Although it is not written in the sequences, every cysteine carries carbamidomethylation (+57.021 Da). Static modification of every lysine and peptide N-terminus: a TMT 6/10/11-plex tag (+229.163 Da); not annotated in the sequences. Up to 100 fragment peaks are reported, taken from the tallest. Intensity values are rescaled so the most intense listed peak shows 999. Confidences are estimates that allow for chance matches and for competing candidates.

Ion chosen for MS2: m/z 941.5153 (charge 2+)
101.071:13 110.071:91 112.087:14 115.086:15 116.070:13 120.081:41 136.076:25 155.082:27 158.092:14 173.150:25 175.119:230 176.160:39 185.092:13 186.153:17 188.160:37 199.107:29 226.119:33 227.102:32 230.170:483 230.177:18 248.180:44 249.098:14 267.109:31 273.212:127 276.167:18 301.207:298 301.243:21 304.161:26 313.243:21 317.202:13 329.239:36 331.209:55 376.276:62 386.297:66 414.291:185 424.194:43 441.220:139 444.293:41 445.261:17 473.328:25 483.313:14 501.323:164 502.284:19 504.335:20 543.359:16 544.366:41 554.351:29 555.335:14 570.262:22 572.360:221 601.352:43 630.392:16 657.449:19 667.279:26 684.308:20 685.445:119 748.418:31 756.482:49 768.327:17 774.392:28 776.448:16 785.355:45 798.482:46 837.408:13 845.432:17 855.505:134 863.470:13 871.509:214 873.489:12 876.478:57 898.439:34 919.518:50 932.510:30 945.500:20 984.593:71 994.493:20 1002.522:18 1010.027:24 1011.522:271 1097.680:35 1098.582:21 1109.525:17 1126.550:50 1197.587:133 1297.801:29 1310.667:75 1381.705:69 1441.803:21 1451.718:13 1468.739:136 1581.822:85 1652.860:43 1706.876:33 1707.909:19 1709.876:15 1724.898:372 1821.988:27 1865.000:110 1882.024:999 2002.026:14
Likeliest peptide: ALSAIADLLTNEHER
Probability correct: 99%
Other possibilities: none close
PTMs: only the fixed ones
Elemental formula: C78[13C]4H137N22[15N]O27
Intensity explained: 71%
Bond coverage: 14 of 14
Protein match: Catenin delta-1 (CTNND1, O60716)
Location: 711-725
Identified fragments: 1882.024 precursor+, 230.170 whole tag, 301.207 b1+, 1011.522 y8+, 175.119 y1+, 572.360 b4+, 871.509 b7+, 414.291 b2+, 501.323 b3+, 441.220 y3+, 1468.739 y13+, 1197.587 y10+, 273.212 a1+, 685.445 b5+, 110.071 H immonium, 1581.822 y14+, 1310.667 y11+, 984.593 b8+, 1381.705 y12+, 386.297 a2+, 1126.550 y9+, 756.482 b6+, 785.355 y6+, 424.194 y3-NH3+, 544.366 a4+, 1097.680 b9+, 898.439 y7+, 267.109 int EH, 932.510 precursor-H2O++, 554.351 b4-H2O+, 667.279 y5-NH3+, 304.161 y2+, 473.328 a3+, 570.262 y4+, 1441.803 b12+, 994.493 y8-NH3+, 684.308 y5+, 657.449 a5+, 1707.909 b14+, 1109.525 y9-NH3+, 768.327 y6-NH3+, 483.313 b3-H2O+, 112.087 R-NH3 immonium, 158.092 y1-NH3+, 249.098 int EH-H2O, 1451.718 y13-NH3+

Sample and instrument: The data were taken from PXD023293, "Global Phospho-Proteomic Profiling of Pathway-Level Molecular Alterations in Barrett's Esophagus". Sampled organism(s): Homo sapiens. Digest: trypsin. MS instrument: Q Exactive HF-X. Fragment m/z values are singly charged equivalents where a charge could be assigned, and as recorded otherwise.